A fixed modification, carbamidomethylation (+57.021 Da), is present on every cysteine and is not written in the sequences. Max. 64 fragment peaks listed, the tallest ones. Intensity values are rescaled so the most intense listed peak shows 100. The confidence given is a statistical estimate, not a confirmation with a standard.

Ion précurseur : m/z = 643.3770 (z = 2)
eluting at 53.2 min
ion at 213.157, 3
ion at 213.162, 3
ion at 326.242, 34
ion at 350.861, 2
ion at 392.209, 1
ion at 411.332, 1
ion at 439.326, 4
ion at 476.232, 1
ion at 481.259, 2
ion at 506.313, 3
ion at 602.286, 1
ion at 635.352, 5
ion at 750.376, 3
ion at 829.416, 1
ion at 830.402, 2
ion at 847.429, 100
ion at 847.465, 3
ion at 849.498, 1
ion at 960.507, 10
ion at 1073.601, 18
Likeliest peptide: VILIPDEFLAR
Assignment confidence: 0.99
Elemental formula: C61H100N14O16 | Monoisotopic mass: 1284.7442 Da | Matched intensity: 93% | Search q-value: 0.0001 | From protein: Quinolinate synthase (nadA, B8H2F3) | Protein's organism: Caulobacter vibrioides | Measured neutral mass: 1284.739 Da | Order taken from the database: V1-I2, F8-R11
Assignments:
| m/z | ion |
|---|---|
| 506.313 | y(4) |
| 635.352 | y(5) |
| 750.376 | y(6) |
| 847.429 | y(7) |
| 960.507 | y(8) |
| 1073.601 | y(9) |
| 213.162 | b(2) |
| 326.242 | b(3) |
| 439.326 | b(4) |
| 829.416 | y(7)-H2O |
| 830.402 | y(7)-NH3 |
| 411.332 | a(4) |

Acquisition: Sampled organism(s): Caulobacter vibrioides NA1000. The sample: strain: NA1000; medium: PYE. The proteins had been digested by trypsin. These spectra were measured on timsTOF Pro.